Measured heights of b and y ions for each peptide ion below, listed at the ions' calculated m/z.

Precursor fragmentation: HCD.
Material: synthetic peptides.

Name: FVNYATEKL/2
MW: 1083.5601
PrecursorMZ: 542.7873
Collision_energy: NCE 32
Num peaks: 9
132.102 182 y1
247.144 436 b2
260.197 289 y2
361.187 197 b3
490.287 317 y4
561.324 341 y5
724.388 190 y6
838.430 999 y7
937.499 252 y8

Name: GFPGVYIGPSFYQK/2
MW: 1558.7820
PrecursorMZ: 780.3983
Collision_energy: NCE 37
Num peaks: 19
147.113 123 y1
205.097 50 b2
275.171 187 y2
302.150 47 b3
359.171 110 b4
438.235 377 y3
458.240 69 b5
470.250 9 y8²⁺
585.303 180 y4
621.303 32 b6
672.335 56 y5
678.353 13 y12²⁺
769.388 407 y6
826.409 999 y7
939.493 394 y8
1102.557 337 y9
1201.625 57 y10
1258.647 107 y11
1355.699 32 y12

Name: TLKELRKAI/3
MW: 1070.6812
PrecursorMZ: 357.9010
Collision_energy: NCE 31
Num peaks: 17
132.102 230 y1
203.139 45 y2
215.139 153 b2
300.713 48 y5²⁺
331.234 42 y3
343.234 35 b3
365.235 40 y6²⁺
371.235 142 b6²⁺
429.282 640 y7²⁺
435.282 86 b7²⁺
470.801 109 b8²⁺
472.277 189 b4
485.824 113 y8²⁺
487.335 292 y4
600.419 432 y5
729.462 999 y6
857.557 147 y7

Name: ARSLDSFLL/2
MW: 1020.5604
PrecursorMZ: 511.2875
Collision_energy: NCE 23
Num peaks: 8
132.102 337 y1
245.186 172 y2
315.178 26 b3
389.198 93 b7²⁺
445.740 149 b8²⁺
630.321 93 b6
777.389 999 b7
890.473 505 b8

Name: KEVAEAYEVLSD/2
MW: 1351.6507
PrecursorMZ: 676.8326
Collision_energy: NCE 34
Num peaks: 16
134.045 298 y1
221.077 999 y2
258.145 70 b2
334.161 107 y3
357.213 108 b3
396.200 29 b7²⁺
428.250 63 b4
433.229 29 y4
460.722 45 b8²⁺
510.256 32 b9²⁺
557.293 138 b5
628.330 233 b6
791.393 222 b7
920.436 627 b8
1019.504 469 b9
1132.589 88 b10

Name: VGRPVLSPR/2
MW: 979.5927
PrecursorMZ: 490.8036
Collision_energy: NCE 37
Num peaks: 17
157.097 74 b2
175.119 345 y1
272.172 94 y2
311.705 22 b6²⁺
313.198 436 b3
334.708 93 y6²⁺
359.204 81 y3
412.759 46 y7²⁺
441.269 32 y8²⁺
472.288 203 y4
509.319 78 b5
571.356 73 y5
622.404 117 b6
668.409 999 y6
709.436 238 b7
806.488 41 b8
824.510 87 y7

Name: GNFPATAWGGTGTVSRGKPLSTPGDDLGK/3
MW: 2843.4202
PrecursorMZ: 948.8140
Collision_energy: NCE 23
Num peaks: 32
147.113 20 y1
172.072 366 b2
204.134 43 y2
317.218 90 y3
319.140 248 b3
416.193 44 b4
432.245 79 y4
487.230 56 b5
550.285 31 y11²⁺
588.278 77 b6
659.315 148 b7
701.346 171 y7
764.410 35 y15²⁺
802.394 43 y8
845.394 56 b8
873.440 63 b18²⁺
889.426 42 y9
892.979 50 y18²⁺
902.416 32 b9
972.013 144 y20²⁺
978.508 33 b20²⁺
1000.524 609 y21²⁺
1072.548 23 b22²⁺
1093.564 758 y22²⁺
1099.563 254 y11
1121.074 18 b23²⁺
1129.082 478 y23²⁺
1179.606 317 y24²⁺
1207.098 58 b25²⁺
1215.125 183 y25²⁺
1263.651 999 y26²⁺
1337.185 31 y27²⁺

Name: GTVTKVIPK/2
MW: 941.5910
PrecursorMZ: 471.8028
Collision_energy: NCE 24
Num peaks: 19
147.113 89 y1
159.076 142 b2
244.166 999 y2
258.145 25 b3
343.234 64 y6²⁺
350.224 10 b7²⁺
357.250 97 y3
359.193 99 b4
392.768 507 y7²⁺
398.750 40 b8²⁺
443.292 131 y8²⁺
456.318 108 y4
487.287 52 b5
584.413 175 y5
586.356 225 b6
685.461 526 y6
699.440 775 b7
784.529 212 y7
796.493 56 b8

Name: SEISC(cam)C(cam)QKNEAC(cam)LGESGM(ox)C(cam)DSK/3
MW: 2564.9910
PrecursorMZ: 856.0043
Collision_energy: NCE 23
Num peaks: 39
217.082 227 b2
234.145 69 y2
330.166 126 b3
349.172 39 y3
417.198 52 b4
493.681 40 y9²⁺
509.202 49 y4
550.223 101 y10²⁺
554.232 32 b9²⁺
577.229 56 b5
618.753 186 b10²⁺
630.239 161 y11²⁺
654.271 226 b11²⁺
665.757 63 y12²⁺
713.259 227 y6
734.287 335 b12²⁺
790.829 197 b13²⁺
800.291 367 y7
819.339 91 b14²⁺
851.347 72 y15²⁺
865.318 56 b7
883.861 171 b15²⁺
927.377 47 b16²⁺
929.334 184 y8
986.355 999 y9
993.413 41 b8
995.392 109 y17²⁺
1075.407 105 y18²⁺
1099.439 282 y10
1107.456 32 b9
1118.923 525 y19²⁺
1166.934 55 b20²⁺
1175.465 188 y20²⁺
1236.498 93 b10
1259.470 247 y11
1307.536 180 b11
1330.507 71 y12
1467.566 62 b12
1580.650 29 b13